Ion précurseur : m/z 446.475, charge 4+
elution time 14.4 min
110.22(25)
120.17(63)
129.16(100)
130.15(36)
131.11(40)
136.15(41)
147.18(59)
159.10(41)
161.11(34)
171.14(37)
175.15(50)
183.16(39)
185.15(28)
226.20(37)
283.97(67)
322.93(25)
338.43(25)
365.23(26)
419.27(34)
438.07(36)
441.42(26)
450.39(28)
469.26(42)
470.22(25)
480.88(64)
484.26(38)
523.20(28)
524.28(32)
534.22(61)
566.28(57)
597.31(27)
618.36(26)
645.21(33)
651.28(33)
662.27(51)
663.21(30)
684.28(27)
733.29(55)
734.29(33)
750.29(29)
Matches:
#1 VQHFADDSQASLSLHK (prob. 90%)
PTMs: none
Chemical formula: C77H119N23O26
Calculated mass: 1781.8697 Da
Intensity explained: 32%
Bond coverage: 6 of 15
Source protein: Translation initiation factor eIF2B subunit beta (eIF2Bbeta, O76863)
Precursor neutral mass: 1781.871 Da
Interpreted peaks: 147.18 y1 | 283.97 y2 | 484.26 y4 | 597.31 y5 | 684.28 y6 | 365.23 b3 | 183.16 b3 2+ | 750.29 b14 2+ | 129.16 y1-H2O | 110.22 H immonium | 120.17 F immonium

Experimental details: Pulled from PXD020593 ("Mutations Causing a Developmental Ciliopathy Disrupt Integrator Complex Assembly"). Organisms in this study: Drosophila melanogaster and Homo sapiens. Conditions of this sample: strain: S2. The proteins were cleaved with trypsin. MS instrument: Orbitrap Fusion. MS2 resolution: low (0.5 m/z tolerance).